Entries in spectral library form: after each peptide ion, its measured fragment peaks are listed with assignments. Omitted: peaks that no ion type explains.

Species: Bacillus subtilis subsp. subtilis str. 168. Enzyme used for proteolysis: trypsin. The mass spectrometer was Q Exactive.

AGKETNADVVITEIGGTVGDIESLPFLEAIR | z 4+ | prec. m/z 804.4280
102.055 <0.05> immonium E
120.081 <0.09> b3-H2O²⁺
173.129 <0.03> internal TV-CO
175.119 <0.08> y1
197.129 <0.05> internal IT-H2O
201.124 <0.03> internal TV
215.138 <0.05> internal IT
217.083 <0.04> internal ES
217.134 <0.05> internal PF-CO
231.097 <0.03> internal ET
243.134 <0.03> internal EI
245.129 <0.03> internal PF
359.241 <0.06> y3
385.206 <0.03> internal ADVV
488.287 <0.05> y4
601.375 <0.06> y5
748.429 <0.04> y6
787.356 <0.06> b8
845.489 <1.00> y7
886.425 <0.11> b9
958.571 <0.04> y8
985.493 <0.14> b10
1045.607 <0.13> y9
1098.582 <0.04> b11
1174.649 <0.11> y10
1287.733 <0.03> y11
Conf.: 99%

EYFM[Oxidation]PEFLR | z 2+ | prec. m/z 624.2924
102.056 <0.07> a1
120.081 <1.00> immonium F
136.076 <0.16> immonium Y
265.118 <0.24> a2
293.113 <0.12> b2
422.172 <0.17> b3-H2O
435.273 <0.04> y3
440.182 <0.04> b3
661.368 <0.73> y5
744.407 <0.04> y6-CH4SO
808.392 <0.11> y6
891.468 <0.05> y7-CH4SO
955.465 <0.07> y7
Conf.: 99%

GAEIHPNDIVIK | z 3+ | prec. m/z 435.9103
101.071 <1.00> a2
102.055 <0.16> immonium E
110.072 <0.90> immonium H
129.066 <0.49> b2
129.102 <0.31> y1-H2O
130.087 <0.36> y1-NH3
147.113 <0.46> y1
223.154 <0.04> internal IH-CO
251.150 <0.24> internal IH
260.197 <0.24> y2
327.131 <0.22> internal PND
359.263 <0.07> y3
362.181 <0.23> internal EIH-H2O
380.194 <0.28> internal EIH
440.212 <0.20> internal PNDI
459.263 <0.04> y8-H2O²⁺
468.269 <0.13> y8²⁺
472.347 <0.07> y4
539.280 <0.17> internal PNDIV
580.325 <0.08> y10-H2O²⁺
652.371 <0.08> internal PNDIVI
798.471 <0.60> y7
917.527 <0.05> y8-H2O
Conf.: 99%